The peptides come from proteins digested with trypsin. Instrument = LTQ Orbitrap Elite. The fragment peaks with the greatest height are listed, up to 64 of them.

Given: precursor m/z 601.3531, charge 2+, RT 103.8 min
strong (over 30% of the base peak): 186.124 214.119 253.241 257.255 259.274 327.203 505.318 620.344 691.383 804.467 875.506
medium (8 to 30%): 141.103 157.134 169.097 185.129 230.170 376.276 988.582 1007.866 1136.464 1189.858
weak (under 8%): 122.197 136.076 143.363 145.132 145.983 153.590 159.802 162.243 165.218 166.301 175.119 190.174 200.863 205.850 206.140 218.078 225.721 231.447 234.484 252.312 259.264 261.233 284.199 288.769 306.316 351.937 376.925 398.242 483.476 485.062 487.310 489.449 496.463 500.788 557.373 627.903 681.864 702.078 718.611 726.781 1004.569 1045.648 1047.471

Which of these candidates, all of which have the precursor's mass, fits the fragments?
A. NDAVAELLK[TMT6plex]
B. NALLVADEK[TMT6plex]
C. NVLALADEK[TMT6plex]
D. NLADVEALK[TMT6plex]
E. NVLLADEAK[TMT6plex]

C
Matched b and y ions: 1 for A, 4 for B, 10 for C, 1 for D and 6 for E.

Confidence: 0.99
Peaks accounted for:
m/z 157.134: internal-LA-CO
m/z 185.129: internal-LA
m/z 186.124: a2
m/z 214.119: b2
m/z 230.170: whole tag
m/z 284.199: internal-VLA
m/z 327.203: b3
m/z 376.276: y1
m/z 398.242: b4
m/z 487.310: y2-H2O
m/z 505.318: y2
m/z 620.344: y3
m/z 691.383: y4
m/z 804.467: y5
m/z 875.506: y6
m/z 988.582: y7